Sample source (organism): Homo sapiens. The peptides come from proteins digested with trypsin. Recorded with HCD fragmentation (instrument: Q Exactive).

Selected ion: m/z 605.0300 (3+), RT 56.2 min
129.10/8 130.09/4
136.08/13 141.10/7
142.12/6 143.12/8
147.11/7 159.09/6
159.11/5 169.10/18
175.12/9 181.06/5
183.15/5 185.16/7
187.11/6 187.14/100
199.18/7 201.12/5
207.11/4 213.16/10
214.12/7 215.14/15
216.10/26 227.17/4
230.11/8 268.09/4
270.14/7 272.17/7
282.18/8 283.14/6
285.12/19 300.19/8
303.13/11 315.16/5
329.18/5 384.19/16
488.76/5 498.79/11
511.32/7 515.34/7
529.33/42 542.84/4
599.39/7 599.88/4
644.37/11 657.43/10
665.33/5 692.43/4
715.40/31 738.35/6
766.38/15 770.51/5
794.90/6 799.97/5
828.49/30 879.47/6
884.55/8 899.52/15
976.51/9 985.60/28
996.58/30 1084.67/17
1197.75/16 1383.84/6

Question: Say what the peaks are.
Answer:
147.11,y1 +K
529.33,y5
657.43,y6 +K
770.51,y7 +L
884.55,y8 +N
985.60,y9 +T
1084.67,y10 +V
542.84,y10++
1197.75,y11 +L
1383.84,y13 +SV
692.43,y13++
799.97,y15++ +SQ
215.14,b2 +TI
129.10,y1-H2O
130.09,y1-NH3
511.32,y5-H2O
187.14,a2
141.10,PA-CO internal
159.11,SV-CO internal
169.10,PA internal
185.16,VL-CO internal
187.11,SV internal
201.12,IS internal
213.16,VL internal
216.10,SQ internal
270.14,PAT internal
282.18,SVL-H2O internal
285.12,SQS-H2O internal
300.19,SVL internal
303.13,SQS internal
315.16,QSV internal
329.18,ISQ internal

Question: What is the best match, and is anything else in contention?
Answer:
  TISQSVLVTNLKPATIK [0.99]

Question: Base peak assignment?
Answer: At m/z 187.14: a2, corresponding to the first 2 residues (TI), charge 1+, minus CO.

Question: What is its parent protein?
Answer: Alpha-2-macroglobulin-like protein 1 (A2ML1, A8K2U0), residues 1418 to 1434.